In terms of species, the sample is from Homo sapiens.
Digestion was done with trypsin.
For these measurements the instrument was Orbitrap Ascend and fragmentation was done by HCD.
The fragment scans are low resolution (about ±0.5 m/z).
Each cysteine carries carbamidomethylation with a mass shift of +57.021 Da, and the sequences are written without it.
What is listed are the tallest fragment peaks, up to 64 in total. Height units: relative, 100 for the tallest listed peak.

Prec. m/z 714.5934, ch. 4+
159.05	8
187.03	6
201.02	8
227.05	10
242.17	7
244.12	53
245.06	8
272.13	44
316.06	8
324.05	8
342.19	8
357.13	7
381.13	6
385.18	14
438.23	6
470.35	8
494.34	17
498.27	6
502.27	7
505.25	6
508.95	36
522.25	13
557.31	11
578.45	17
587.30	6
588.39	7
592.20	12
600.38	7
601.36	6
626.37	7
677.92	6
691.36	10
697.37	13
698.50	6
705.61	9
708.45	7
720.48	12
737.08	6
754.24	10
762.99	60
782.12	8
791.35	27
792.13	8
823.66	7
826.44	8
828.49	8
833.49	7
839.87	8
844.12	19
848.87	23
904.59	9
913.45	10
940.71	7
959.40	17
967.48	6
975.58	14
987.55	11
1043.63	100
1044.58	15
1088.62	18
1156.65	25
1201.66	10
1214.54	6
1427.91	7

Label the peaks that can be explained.
a(3)	272.13
y(14) 3+	508.95
b(5)	557.31
y(6)	578.45
b(6)-H2O	626.37
b(7)-H2O or y(7)-H2O	697.37
y(13)-H2O 2+ or b(14)-H2O 2+	705.61
y(14) 2+	762.99
y(15) 2+	791.35
b(8)-H2O	826.44
y(8)	828.49
b(24) 3+	844.12
y(16) 2+	848.87
y(17)-H2O 2+	904.59
y(17) 2+	913.45
b(9)	959.40
y(9)	975.58
y(10)	1088.62
y(11)	1201.66
y(13)	1427.91

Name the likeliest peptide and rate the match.
IGEEQSAEDAEDGPPELLFIHGGHTAK(+8.01) (confident)

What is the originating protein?
Histone-binding protein RBBP7 (RBBP7, Q16576), residues 349 to 375.

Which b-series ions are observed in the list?
b5, b9 and b24.